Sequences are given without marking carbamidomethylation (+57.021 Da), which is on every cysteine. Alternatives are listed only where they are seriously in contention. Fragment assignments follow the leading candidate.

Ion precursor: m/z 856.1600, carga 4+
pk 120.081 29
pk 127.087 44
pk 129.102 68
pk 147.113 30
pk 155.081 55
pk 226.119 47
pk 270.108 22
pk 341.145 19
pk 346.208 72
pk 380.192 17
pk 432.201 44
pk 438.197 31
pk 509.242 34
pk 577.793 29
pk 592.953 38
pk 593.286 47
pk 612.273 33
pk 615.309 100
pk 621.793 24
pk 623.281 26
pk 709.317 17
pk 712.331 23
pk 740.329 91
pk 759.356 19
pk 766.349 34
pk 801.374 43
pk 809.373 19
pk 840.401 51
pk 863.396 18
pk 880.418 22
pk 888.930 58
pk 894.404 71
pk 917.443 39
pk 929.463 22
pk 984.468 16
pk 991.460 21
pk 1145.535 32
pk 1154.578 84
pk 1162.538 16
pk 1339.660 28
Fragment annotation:
- 615.31: y7
- 740.33: b8
- 1154.58: y13
- 346.21: y4
- 894.40: b10
- 129.10: y1-H2O
- 888.93: y20++
- 155.08: int. PG
- 840.40: y19++
- 593.29: b7-H2O
- 226.12: b3
- 127.09: int. PG-CO
- 801.37: y9
- 917.44: y21++
- 592.95: y20+++
- 509.24: y17+++
- 612.27: int. PGDRGE
- 1145.54: b13
- 438.20: int. PPGAD
- 147.11: y1
- 577.79: y13++
- 120.08: imm(F)
- 1339.66: y15
- 621.79: b14++
- 712.33: a8
- 270.11: int. PGD
- 929.46: y10
- 880.42: y20-NH3++
- 991.46: b11
- 341.15: int. APGD
- 759.36: b17++
- 863.40: b20-NH3++
- 380.19: int. PGPAG
- 984.47: b23++
Candidates:
* GAPGDRGEPGPPGPAGFAGPPGADGQPGAKGEPGDAGAK, almost certain, 98%
PTMs: none | Calculated mass: 3420.6083 Da | Mass error: +0.8 ppm | Share of listed intensity explained: 90% | Protein match: Collagen alpha-1(I) chain (COL1A1, P02452) | Neutral mass: 3420.611 Da | Order taken from the database: G1-P3, G4-E8, P9-G10, P12-G13, A15-F17, P21-G22, G25-Q26, P27-A29, G31-E32, P33-D35, A36-A38

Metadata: The sample under study is from Homo sapiens. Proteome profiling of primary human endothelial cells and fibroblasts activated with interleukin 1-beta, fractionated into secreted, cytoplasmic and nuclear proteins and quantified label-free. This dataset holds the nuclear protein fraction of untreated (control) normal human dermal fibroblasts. The sample: material: primary fibroblasts; treatment: untreated control; extract: nuclear protein fraction; method: LC-MS/MS Q Exactive, data-dependent, label-free. Protein cleavage by trypsin. Fragmentation type: HCD.